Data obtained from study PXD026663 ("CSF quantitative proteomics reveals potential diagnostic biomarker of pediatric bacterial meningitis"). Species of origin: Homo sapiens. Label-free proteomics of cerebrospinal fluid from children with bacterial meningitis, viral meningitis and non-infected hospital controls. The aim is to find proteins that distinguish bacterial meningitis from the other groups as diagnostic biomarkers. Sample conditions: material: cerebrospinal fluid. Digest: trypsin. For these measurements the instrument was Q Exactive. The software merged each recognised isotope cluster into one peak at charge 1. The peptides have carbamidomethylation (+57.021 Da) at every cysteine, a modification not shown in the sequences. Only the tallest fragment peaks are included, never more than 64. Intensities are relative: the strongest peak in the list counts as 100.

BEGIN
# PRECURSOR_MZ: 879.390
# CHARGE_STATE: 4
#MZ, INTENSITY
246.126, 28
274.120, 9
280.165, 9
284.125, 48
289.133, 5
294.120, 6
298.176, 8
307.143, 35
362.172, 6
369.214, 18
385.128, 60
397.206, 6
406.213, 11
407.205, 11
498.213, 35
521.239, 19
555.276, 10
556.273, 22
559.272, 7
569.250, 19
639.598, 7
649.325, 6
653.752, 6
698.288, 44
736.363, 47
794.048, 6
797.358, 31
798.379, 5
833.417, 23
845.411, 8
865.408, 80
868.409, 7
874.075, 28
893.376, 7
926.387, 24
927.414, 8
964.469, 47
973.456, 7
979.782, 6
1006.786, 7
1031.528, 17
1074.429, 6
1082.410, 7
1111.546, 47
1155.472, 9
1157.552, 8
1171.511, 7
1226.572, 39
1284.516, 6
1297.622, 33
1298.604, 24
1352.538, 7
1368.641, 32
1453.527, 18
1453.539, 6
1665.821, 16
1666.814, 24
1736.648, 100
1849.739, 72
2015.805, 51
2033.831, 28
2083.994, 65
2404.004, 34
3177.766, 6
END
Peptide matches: {"SHCIAEVENDEM(ox)PADLPSLAADFVESKDVCK and a sodium ion in place of a proton (+21.982 Da), position not fixed by the fragments": "high, 90%"}
Observed mass: 3513.531 Da
Labelled peaks: y2 at 307.14 | y3 at 406.21 | y4 at 521.24 | y5 at 649.33 | y6 at 736.36 | y6 3+ at 246.13 | y7 at 865.41 | y8 at 964.47 | y9 at 1111.55 | y9 2+ at 556.27 | y10 at 1226.57 | y11 at 1297.62 | y12 at 1368.64 | y15 at 1665.82 | y15 2+ at 833.42 | y19 2+ at 1031.53 | b3 at 385.13 | b4 at 498.21 | b5 at 569.25 | b6 at 698.29 | b7 at 797.36 | b8 at 926.39 | b10 at 1155.47 | b11 2+ at 653.75 | b12 at 1453.54 | b15 at 1736.65 | b16 at 1849.74 | b18 at 2033.83 | b22 at 2404.00 | y2-H2O at 289.13 | b18-H2O at 2015.81 | CI internal at 274.12 | LPS-H2O internal at 280.17 | PAD internal at 284.13 | LPS internal at 298.18 | DFV internal at 362.17 | PSLA internal at 369.21 | PADL internal at 397.21 | PSLAAD internal at 555.28 | y15 isotope at 1666.81